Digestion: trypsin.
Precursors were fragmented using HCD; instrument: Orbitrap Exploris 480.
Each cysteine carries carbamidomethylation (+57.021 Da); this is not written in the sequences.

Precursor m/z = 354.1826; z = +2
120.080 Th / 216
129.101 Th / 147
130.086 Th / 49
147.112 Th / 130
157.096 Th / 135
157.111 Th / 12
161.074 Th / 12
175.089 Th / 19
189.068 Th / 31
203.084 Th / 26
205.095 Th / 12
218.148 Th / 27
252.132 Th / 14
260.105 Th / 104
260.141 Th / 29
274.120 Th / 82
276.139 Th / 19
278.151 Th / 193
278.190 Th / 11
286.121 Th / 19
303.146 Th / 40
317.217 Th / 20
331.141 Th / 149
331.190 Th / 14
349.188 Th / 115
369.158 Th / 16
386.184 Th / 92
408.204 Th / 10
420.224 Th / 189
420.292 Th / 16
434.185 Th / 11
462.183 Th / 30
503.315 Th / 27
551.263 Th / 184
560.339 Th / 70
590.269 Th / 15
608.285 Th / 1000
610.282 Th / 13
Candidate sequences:
  VGMAAMK (99%)
Elemental formula: C29H54N8O8S2; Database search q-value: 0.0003; Precursor neutral mass: 706.351 Da
Matched peaks:
120.080 Th / 216 ?
129.101 Th / 147 a2
130.086 Th / 49 y1-NH3
147.112 Th / 130 y1
157.096 Th / 135 b2
157.111 Th / 12 ?
161.074 Th / 12 internal-GM-CO
175.089 Th / 19 internal-MA-CO
189.068 Th / 31 internal-GM
203.084 Th / 26 internal-MA
205.095 Th / 12 ?
218.148 Th / 27 ?
252.132 Th / 14 ?
260.105 Th / 104 internal-GMA
260.141 Th / 29 a3
274.120 Th / 82 internal-MAA
276.139 Th / 19 y5++
278.151 Th / 193 y2
278.190 Th / 11 ?
286.121 Th / 19 ?
303.146 Th / 40 ?
317.217 Th / 20 ?
331.141 Th / 149 internal-GMAA
331.190 Th / 14 ?
349.188 Th / 115 y3
369.158 Th / 16 ?
386.184 Th / 92 ?
408.204 Th / 10 ?
420.224 Th / 189 y4
420.292 Th / 16 ?
434.185 Th / 11 ?
462.183 Th / 30 ?
503.315 Th / 27 ?
551.263 Th / 184 y5
560.339 Th / 70 ?
590.269 Th / 15 ?
608.285 Th / 1000 y6
610.282 Th / 13 ?